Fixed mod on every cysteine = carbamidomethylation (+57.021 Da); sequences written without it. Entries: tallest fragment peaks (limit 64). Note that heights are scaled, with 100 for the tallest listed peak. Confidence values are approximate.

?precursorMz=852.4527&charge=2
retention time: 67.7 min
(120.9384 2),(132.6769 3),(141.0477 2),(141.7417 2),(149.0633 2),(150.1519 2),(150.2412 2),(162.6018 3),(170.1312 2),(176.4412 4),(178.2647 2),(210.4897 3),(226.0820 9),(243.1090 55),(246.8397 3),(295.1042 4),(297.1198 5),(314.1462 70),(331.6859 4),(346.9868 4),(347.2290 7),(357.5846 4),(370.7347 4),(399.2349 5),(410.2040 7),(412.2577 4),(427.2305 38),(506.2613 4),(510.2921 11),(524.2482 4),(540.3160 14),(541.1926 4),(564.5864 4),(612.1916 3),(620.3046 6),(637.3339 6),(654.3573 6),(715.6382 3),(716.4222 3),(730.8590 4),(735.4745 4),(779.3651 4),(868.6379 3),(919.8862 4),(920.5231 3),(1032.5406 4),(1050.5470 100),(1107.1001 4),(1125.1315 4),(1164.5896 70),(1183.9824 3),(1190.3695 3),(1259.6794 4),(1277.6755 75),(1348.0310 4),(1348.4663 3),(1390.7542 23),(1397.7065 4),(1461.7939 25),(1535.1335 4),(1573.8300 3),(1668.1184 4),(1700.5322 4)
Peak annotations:
b2-NH3: 226.08
b2: 243.11
b3-NH3: 297.12
b3: 314.15
y3: 347.23
a4: 399.23
b4-NH3: 410.20
AILN internal: 412.26
b4: 427.23
y4: 510.29
b5: 540.32
b6-NH3: 637.33
b6: 654.36
y9-H2O: 1032.54
y9: 1050.55
y10: 1164.59
y11: 1277.68
y12: 1390.75
y13: 1461.79
Leading candidate: NQAILNPENTVYSIK, 99%
Mods: none; Chemical formula: C75H122N20O25; Error: +1.1 ppm; Explained intensity: 78%; Backbone bonds with an ion: 7 of 14; Protein: Chaperone protein DnaK (dnaK, Q3ZYV1); Observed mass: 1702.891 Da

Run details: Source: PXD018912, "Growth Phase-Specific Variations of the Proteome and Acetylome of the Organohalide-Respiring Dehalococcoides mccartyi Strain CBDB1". In terms of species, the sample is from Dehalococcoides mccartyi CBDB1. Sample details: strain: CBDB1; material: cells; medium: carbonate-buffered synthetic medium with acetate, hydrogen and 1,2,3-trichlorobenzene. Protease used: trypsin.